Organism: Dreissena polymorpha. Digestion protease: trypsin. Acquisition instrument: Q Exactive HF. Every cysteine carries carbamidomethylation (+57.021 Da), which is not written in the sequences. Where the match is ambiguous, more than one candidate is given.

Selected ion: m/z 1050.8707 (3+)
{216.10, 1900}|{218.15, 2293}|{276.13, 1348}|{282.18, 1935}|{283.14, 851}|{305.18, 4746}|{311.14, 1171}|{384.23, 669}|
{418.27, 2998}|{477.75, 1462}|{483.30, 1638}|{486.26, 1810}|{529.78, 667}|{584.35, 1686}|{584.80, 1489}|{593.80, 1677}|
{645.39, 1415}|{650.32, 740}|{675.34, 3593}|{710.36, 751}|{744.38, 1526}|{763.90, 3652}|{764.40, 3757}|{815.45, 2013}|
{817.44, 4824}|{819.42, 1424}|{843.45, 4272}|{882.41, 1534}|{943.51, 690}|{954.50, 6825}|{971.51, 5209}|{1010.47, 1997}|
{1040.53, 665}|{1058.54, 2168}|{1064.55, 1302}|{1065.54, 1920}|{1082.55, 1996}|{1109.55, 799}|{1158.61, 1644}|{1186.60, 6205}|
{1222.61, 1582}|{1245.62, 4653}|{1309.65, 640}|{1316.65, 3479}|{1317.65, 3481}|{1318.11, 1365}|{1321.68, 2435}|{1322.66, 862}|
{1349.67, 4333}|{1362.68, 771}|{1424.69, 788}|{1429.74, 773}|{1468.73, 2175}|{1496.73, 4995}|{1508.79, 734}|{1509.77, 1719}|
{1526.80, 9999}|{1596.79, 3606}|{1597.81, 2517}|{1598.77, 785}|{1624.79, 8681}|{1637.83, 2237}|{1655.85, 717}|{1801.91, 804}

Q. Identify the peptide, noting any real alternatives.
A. LNRVTCVQSQYFQPLAYQHGDQVLSAK, probability 0.90

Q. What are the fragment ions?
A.
mz,ion
216.10,internal-QS
218.15,y2
276.13,internal-FQ
282.18,internal-PLA
283.14,internal-YF-CO
305.18,y3
311.14,internal-YF
384.23,b3
418.27,y4
477.75,y9++
483.30,b4
486.26,b8++
529.78,b9++
584.35,b5
584.80,b10-H2O++
593.80,b10++
645.39,y6
650.32,y12-NH3++
675.34,b11++
710.36,internal-PLAYQH
744.38,b6
763.90,y14++
764.40,y14++ isotope
815.45,a7
817.44,y8
819.42,y15-NH3++
843.45,b7
943.51,a8
954.50,y9
971.51,b8
1040.53,b9-H2O
1058.54,b9
1064.55,y10-H2O
1065.54,y10-NH3
1082.55,y10
1158.61,a10
1186.60,b10
1245.62,y11
1316.65,y12
1317.65,y12 isotope
1349.67,b11
1429.74,y13
1468.73,a12
1496.73,b12
1508.79,y14-H2O
1509.77,y14-NH3
1526.80,y14
1596.79,a13
1624.79,b13
1637.83,y15-NH3
1801.91,y16

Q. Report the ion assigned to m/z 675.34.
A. The ion at m/z 675.34 is b11++, corresponding to the first 11 residues (LNRVTCVQSQY), charge 2+.

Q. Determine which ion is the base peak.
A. m/z 1526.80 is labelled y14, which refers to the last 14 residues (PLAYQHGDQVLSAK), charge 1+.